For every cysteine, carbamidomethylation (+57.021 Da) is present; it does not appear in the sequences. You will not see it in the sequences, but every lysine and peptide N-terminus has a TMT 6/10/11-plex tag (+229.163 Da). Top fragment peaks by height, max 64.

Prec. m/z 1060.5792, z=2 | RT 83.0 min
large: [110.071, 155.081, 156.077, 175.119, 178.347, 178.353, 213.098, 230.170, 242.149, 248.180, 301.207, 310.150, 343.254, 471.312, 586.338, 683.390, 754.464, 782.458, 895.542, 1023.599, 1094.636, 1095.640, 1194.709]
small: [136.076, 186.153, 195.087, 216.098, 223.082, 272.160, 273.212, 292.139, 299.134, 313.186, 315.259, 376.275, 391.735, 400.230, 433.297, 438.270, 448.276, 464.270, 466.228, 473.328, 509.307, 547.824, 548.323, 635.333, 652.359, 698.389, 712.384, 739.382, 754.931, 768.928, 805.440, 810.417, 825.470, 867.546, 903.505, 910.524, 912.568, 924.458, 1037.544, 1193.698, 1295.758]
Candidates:
#1 IQDPVLQAVTSQTSLPGH (0.99)
Elemental formula: C90[13C]4H155N24[15N]O30 | Theoretical neutral mass: 2119.1476 Da | Mass error: -1.8 ppm | Intensity explained: 65% | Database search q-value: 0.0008 | Neutral mass: 2119.144 Da | Residues whose order the peaks leave open: T10-L15
Fragment ions: 110.071 [imm H], 155.081 [int PG], 156.077 [y1], 195.087 [y2-H2O], 213.098 [y2], 216.098 [int SQ], 230.170 [tag ion], 242.149 [int LQ], 272.160 [int AVT], 292.139 [y3-H2O], 310.150 [y3], 313.186 [int LQA], 315.259 [a1], 343.254 [b1], 438.270 [int PVLQ], 471.312 [b2], 509.307 [int PVLQA], 586.338 [b3], 683.390 [b4], 754.464 [a5], 782.458 [b5], 867.546 [a6], 895.542 [b6], 1023.599 [b7], 1094.636 [b8], 1095.640 [b8 isotope], 1193.698 [b9]

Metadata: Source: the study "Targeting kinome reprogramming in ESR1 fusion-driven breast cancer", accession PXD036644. Species listed for the study: Homo sapiens and Mus musculus. Cryo-pulverized tumors lysed in 8M urea, LysC/trypsin digested, TMT11 labelled, high-pH RP fractionated (96 to 25 fractions); Fe-NTA phosphopeptide enrichment; Easy-nLC 1200 with Orbitrap Fusion Lumos, HCD. The digesting enzyme was trypsin. Note that fragmentation was by HCD.